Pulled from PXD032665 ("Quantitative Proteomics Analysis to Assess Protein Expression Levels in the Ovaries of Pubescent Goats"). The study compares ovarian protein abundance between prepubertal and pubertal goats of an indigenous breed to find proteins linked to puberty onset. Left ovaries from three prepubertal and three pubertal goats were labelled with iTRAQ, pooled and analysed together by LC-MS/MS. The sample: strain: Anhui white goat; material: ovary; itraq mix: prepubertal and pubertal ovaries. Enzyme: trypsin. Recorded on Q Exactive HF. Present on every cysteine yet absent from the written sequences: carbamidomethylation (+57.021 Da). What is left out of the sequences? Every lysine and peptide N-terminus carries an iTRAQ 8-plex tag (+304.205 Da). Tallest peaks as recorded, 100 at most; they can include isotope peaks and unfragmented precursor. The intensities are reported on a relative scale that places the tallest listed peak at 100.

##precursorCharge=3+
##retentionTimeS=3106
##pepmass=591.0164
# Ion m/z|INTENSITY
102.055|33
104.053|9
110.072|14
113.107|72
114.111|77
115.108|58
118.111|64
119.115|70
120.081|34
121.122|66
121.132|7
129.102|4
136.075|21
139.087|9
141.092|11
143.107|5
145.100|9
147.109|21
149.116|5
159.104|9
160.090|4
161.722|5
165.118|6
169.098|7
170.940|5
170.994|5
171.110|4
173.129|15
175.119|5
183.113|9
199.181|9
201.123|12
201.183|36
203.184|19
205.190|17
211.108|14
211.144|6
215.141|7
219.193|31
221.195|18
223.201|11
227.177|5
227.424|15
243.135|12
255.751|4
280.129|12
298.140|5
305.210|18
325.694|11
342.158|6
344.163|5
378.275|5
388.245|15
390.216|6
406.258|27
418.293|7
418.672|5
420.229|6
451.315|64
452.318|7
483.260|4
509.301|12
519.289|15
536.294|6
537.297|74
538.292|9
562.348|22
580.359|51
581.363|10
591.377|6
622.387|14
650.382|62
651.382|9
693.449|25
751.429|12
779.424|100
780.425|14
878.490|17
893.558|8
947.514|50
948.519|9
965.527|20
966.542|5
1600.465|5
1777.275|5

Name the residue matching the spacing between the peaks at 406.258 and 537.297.
The gap equals 131.039 and corresponds to methionine (M), which has a residue mass of 131.040.

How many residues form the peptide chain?
A total of 10 residues.

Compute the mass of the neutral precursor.
A neutral mass of 1770.027 Da follows from (m/z − 1.00728) × 3.

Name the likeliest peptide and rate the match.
{"TMLEVSLLEK": 0.99}

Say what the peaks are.
mz,ion
102.055,E immonium
104.053,M immonium
113.107,tag reporter
114.111,tag reporter
115.108,tag reporter
118.111,tag reporter
119.115,tag reporter
121.122,tag reporter
173.129,internal SL-CO
183.113,internal SL-H2O
201.123,internal SL
243.135,internal LE
305.210,whole tag
406.258,b1
451.315,y1
452.318,y1 isotope
509.301,a2
519.289,b2-H2O
537.297,b2
562.348,y2-H2O
580.359,y2
581.363,y2 isotope
622.387,a3
650.382,b3
651.382,b3 isotope
693.449,y3
751.429,a4
779.424,b4
780.425,b4 isotope
878.490,b5
893.558,y5
947.514,b6-H2O
948.519,b6-H2O isotope
965.527,b6

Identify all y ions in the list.
y1, y2, y3 and y5.

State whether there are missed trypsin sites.
None present.

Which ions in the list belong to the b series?
b1, b2, b3, b4, b5 and b6.